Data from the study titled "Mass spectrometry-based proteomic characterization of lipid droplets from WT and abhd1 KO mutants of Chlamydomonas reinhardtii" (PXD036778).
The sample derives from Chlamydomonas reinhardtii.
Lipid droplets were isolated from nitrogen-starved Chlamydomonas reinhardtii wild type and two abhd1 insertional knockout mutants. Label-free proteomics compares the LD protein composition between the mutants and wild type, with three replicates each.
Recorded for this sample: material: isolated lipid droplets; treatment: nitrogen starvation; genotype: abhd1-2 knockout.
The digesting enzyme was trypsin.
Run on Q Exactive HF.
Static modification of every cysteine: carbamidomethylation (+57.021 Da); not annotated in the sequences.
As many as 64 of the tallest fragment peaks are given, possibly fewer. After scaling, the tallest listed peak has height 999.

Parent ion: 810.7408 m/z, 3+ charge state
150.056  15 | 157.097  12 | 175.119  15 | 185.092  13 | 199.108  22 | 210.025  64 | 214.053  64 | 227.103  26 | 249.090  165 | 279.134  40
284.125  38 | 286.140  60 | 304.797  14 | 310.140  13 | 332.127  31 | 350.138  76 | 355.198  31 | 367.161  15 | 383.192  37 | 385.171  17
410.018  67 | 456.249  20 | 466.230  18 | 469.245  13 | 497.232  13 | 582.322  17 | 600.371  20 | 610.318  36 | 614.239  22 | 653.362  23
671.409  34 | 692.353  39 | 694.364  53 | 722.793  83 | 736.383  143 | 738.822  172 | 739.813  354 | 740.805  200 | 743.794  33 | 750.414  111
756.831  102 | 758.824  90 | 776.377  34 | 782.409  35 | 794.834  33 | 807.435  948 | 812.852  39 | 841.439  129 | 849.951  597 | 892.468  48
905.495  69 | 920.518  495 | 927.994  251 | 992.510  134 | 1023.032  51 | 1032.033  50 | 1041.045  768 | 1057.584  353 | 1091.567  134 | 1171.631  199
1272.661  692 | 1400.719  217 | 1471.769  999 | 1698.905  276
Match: TM[+15.9949]TPEGVGGIAQTNHLGPYTLTR
Certainty: high
Modified residues: oxidation on M2
Elemental formula: C104H168N30O35S
Precursor mass error: -0.1 ppm
Source protein: Uncharacterized protein (CHLRE_16g685400v5, A8ISA5)
Species: Chlamydomonas reinhardtii
Observed mass: 2429.201 Da
Interpreted peaks: internal GV at 157.097, y1 at 175.119, b2-CH4SO at 185.092, internal TP at 199.108, internal PE at 227.103, b2 at 249.090, internal PEG at 284.125, b3-CH4SO at 286.140, b3-H2O at 332.127, b3 at 350.138, b4-CH4SO at 383.192, internal TPEG at 385.171, internal PEGVGG at 497.232, y5 at 653.362, y12-NH3++ at 692.353, y20+++ at 694.364, y13++ at 736.383, y6 at 750.414, y7 at 807.435, y16-NH3++ at 841.439, y16++ at 849.951, y8 at 920.518, y18++ at 927.994, y19++ at 992.510, y20-H2O++ at 1032.033, y20++ at 1041.045, y9 at 1057.584, y21++ at 1091.567, y10 at 1171.631, y11 at 1272.661, y12 at 1400.719, y13 at 1471.769, y16 at 1698.905